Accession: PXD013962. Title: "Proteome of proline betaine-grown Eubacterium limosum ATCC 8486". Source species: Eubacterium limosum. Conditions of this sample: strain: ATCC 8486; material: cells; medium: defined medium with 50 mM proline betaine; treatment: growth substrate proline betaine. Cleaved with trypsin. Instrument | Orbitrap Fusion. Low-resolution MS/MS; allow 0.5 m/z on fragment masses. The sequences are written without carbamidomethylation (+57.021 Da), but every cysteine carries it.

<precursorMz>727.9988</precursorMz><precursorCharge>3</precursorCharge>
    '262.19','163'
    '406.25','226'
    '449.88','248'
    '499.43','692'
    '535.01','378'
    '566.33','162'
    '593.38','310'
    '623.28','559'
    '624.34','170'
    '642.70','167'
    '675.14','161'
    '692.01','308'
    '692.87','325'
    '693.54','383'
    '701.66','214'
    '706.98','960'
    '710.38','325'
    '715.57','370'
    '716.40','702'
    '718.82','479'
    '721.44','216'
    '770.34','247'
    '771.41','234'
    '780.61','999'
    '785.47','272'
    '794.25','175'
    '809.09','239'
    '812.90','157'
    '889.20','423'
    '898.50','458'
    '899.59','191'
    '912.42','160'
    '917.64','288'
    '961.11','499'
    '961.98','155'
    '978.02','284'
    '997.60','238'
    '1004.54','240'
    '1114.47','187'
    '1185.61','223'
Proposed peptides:
1. RVEDGDIIVADDNFGCGSSR	confident, 99%
Modifications: only the fixed ones
Molecular formula: C88H140N28O35S
Neutral mass: 2180.975 Da
Residues whose order the peaks leave open: R1-I7, D11-N13, S19-R20
Peak labels:
b14++ 780.61
b13++ 706.98
b9++ 499.43
y6 623.28
b18++ 961.11
b8 898.50
b16++ 889.20
b10++ 535.01
y11++ 593.38
b17++ 917.64
b7 785.47
b8++ 449.88
y7 770.34
b19++ or y19-H2O++ 1004.54
b15++ 809.09
b9 997.60
y4 406.25
y11 1185.61
y10 1114.47
y6 13C 624.34
y12++ 642.70
y2 262.19
y5 566.33